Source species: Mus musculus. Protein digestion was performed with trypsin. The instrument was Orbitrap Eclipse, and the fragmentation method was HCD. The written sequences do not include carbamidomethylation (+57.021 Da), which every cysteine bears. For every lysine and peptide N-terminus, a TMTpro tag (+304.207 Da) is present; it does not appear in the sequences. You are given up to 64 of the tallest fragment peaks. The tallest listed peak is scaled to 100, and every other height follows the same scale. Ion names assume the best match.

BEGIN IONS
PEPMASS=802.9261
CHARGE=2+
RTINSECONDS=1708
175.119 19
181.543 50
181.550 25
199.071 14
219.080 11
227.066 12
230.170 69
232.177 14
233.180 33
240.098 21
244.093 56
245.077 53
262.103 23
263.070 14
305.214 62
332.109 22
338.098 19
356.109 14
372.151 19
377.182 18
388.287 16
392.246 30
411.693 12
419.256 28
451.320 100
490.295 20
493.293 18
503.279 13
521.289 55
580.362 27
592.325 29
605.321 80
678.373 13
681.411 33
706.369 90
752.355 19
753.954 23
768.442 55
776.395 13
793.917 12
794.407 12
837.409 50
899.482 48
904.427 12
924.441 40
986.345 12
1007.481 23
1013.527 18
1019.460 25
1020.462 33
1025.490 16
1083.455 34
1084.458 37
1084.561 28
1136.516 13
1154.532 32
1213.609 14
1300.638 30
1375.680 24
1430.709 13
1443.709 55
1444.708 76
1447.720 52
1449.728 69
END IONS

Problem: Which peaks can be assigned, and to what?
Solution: 451.32 y1 | 580.36 y2 | 681.41 y3 | 768.44 y4 | 899.48 y5 | 1013.53 y6 | 1084.56 y7 | 1213.61 y8 | 392.25 b1 | 521.29 b2 | 592.33 b3 | 706.37 b4 | 837.41 b5 | 924.44 b6 | 1025.49 b7 | 1154.53 b8 | 503.28 b2-H2O | 1007.48 b7-H2O | 1136.52 b8-H2O | 493.29 a2 | 678.37 a4 | 793.92 precursor-H2O 2+ | 794.41 precursor-NH3 2+ | 305.21 whole tag

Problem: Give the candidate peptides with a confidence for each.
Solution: SEANMSTEK, high, 99%